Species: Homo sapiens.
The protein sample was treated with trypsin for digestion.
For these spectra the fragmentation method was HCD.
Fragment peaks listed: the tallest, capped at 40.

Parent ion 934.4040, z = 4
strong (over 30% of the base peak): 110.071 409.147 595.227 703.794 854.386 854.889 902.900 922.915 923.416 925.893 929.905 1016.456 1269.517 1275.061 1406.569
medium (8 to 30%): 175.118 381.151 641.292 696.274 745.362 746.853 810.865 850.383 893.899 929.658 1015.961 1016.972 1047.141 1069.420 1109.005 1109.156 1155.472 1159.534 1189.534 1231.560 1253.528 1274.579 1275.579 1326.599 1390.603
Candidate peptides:
  GSAGHWTSESSVSGSTGQ[Deamidated]WHSESGSFRPDSPGSGNAR - moderate
  GSAGHWTSESSVSGSTGQWHSESGSFRPDSPGSGN[Deamidated]AR - very low
The site of the modification is ambiguous.
Species: Homo sapiens
Marked peaks, taking the likeliest candidate: 175.12 y1, 745.36 y8, 810.87 y16(2+), 854.39 y17(2+), 922.92 y18(2+), 1015.96 y19(2+), 1109.01 y21(2+), 1159.53 y22(2+), 1231.56 y24(2+), 1275.06 y25(2+), 850.38 y25(3+), 1047.14 y31(3+), 1109.16 y32(3+), 641.29 y7-17, 1069.42 b11-18, 929.91 precursor-18(4+), 110.07 H immonium, 854.89 y17(2+) M+1, 923.42 y18(2+) M+1, 1016.46 y19(2+) M+1